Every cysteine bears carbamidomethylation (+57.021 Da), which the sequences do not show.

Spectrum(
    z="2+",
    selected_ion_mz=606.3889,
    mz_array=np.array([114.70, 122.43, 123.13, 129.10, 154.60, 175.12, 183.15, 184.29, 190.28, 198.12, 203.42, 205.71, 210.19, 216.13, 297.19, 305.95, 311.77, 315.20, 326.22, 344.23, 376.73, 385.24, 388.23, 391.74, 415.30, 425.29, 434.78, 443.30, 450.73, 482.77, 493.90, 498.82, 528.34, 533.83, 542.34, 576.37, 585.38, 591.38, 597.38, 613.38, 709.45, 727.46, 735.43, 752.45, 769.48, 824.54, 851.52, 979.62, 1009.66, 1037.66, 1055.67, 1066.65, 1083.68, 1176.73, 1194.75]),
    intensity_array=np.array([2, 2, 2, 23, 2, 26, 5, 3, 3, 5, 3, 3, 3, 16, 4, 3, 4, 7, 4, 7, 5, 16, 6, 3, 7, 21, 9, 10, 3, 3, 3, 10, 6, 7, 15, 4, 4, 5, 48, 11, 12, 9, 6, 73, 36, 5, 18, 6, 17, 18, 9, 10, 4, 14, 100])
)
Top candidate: KSKVPKRAAAR
Posterior probability: 0.99
Modifications: none; Chemical formula: C52H98N20O13; Theoretical neutral mass: 1210.7622 Da; Mass error: +0.8 ppm; Share of listed intensity explained: 62%; Backbone bonds with an ion: 6 of 10; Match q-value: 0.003; Protein match: 26S rRNA (cytosine-C(5))-methyltransferase nsun-1 (nsun-1, Q9TYV5); Protein positions: 636-646; Organism: Caenorhabditis elegans; Order taken from the database: P5-R7
Peak assignments: 175.12 (y1+), 198.12 (b2-H2O+), 216.13 (b2+), 297.19 (internal-SKV-H2O), 315.20 (internal-SKV), 326.22 (b3-H2O+), 344.23 (b3+), 376.73 (y7-NH3++), 385.24 (y7++), 388.23 (y4+), 415.30 (a4+), 425.29 (b4-H2O+), 434.78 (y8++), 443.30 (b4+), 498.82 (y9++), 533.83 (y10-NH3++), 542.34 (y10++), 597.38 (prec-H2O++), 752.45 (y7-NH3+), 769.48 (y7+), 824.54 (b7+), 851.52 (y8-NH3+), 979.62 (y9-NH3+), 1009.66 (a10+), 1037.66 (b10+), 1066.65 (y10-NH3+), 1083.68 (y10+)

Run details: This sample is of Caenorhabditis elegans origin. Recorded for this sample: strain: syp-4::ha(ie29); gfp::cosa-1(meIs8); genotype: HA-tagged SYP-4, GFP-tagged COSA-1; material: meiotic nuclei from germline; time: young adult (48 hours after L1); medium: peptone-enriched nematode growth medium with E. coli OP50; treatment: bait: anti-HA antibody (SYP-4::HA); extract: anti-HA immunoprecipitation, in-gel digestion. Digestion of the proteins employed chymotrypsin.